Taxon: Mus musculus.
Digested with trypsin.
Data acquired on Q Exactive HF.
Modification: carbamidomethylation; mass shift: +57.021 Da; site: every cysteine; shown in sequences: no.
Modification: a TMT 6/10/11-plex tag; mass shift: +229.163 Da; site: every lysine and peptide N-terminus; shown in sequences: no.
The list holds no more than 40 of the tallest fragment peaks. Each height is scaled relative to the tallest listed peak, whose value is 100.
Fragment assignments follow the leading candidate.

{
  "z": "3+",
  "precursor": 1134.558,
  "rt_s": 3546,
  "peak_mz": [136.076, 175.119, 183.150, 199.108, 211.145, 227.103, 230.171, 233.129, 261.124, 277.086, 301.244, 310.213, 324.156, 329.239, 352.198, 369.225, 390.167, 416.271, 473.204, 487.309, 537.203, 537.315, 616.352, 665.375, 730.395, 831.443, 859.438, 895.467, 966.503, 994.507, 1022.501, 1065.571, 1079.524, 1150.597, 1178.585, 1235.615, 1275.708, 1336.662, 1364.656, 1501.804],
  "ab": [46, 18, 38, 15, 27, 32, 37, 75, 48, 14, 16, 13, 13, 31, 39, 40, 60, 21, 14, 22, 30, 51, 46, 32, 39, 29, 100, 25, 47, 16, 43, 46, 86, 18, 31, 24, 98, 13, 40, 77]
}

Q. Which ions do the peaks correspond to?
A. 175.12 y1; 369.23 y3; 537.32 y5; 665.38 y6; 895.47 y8; 966.50 y9; 1065.57 y10; 1275.71 y12; 1501.80 y14; 329.24 b1; 416.27 b2; 487.31 b3; 616.35 b4; 730.40 b5; 859.44 b6; 1022.50 b7; 1079.52 b8; 1178.59 b9; 1235.62 b10; 1364.66 b11; 352.20 y3-17; 301.24 a1; 831.44 a6; 994.51 a7; 1150.60 a9; 1336.66 a11; 183.15 internal-PI-28; 199.11 internal-EP-28; 211.15 internal-PI; 227.10 internal-EP; 233.13 internal-PY-28; 261.12 internal-PY; 277.09 internal-EM[Oxidation]; 310.21 internal-PIV; 324.16 internal-PEP; 390.17 internal-EPY; 537.20 internal-PYEM[Oxidation]; 136.08 imm(Y); 230.17 intact tag

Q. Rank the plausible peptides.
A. VSAENEYGVGEPYEM[Oxidation]PEPIVATEQPAPPR 0.99

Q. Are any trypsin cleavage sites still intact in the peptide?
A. No, none.

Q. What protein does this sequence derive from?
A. Titin (Ttn, A2ASS6), residues 30311 to 30339.